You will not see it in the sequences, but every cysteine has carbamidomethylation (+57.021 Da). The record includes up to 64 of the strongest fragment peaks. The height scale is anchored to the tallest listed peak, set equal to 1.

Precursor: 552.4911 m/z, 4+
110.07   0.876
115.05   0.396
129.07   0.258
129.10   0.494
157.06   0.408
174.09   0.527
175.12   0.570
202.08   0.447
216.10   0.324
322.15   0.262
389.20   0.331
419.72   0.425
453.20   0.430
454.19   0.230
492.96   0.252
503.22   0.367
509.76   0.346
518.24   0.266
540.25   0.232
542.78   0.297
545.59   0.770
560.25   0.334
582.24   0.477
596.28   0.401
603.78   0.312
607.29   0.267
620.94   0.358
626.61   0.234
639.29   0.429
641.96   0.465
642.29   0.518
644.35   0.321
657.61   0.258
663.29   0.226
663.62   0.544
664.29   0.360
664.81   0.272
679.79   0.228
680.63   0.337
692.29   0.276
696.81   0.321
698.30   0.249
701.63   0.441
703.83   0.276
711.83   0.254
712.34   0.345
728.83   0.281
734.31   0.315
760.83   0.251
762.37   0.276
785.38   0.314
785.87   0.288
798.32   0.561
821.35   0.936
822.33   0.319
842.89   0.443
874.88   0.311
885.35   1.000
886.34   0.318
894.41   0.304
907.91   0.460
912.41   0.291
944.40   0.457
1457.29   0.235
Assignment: NSQEDLQDRHVSSEEMM(ox)R
Confidence in the match: 0.80
Lower-ranked matches: NSQEDLQDRHVSSEEM(ox)MR, 0.15
Measured neutral mass: 2205.935 Da
Fragment assignments for the leading candidate:
m/z 885.35: y7
m/z 821.35: y7-64
m/z 110.07: imm. H
m/z 175.12: y1
m/z 798.32: y6
m/z 174.09: a2
m/z 582.24: y4
m/z 202.08: b2
m/z 842.89: y14-64(2+)
m/z 453.20: y3
m/z 639.29: y10(2+)
m/z 389.20: y3-64
m/z 696.81: y11(2+)
m/z 734.31: y6-64
m/z 874.88: y14(2+)
m/z 728.83: y12-64(2+)
m/z 664.81: y11-64(2+)
m/z 607.29: y10-64(2+)
m/z 518.24: y4-64
m/z 322.15: y2
m/z 760.83: y12(2+)
m/z 698.30: y17(3+)
m/z 626.61: y15(3+)

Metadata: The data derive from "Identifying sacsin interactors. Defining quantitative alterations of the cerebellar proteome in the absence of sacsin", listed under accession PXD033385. The study covers Homo sapiens and Mus musculus. Sample conditions: strain: C57BL/6; material: cerebellum; genotype: Sacs knockout; extract: whole tissue lysate (8 M urea); method: Orbitrap Exploris 480. Cleavage enzyme: trypsin. Spectra were acquired by HCD fragmentation.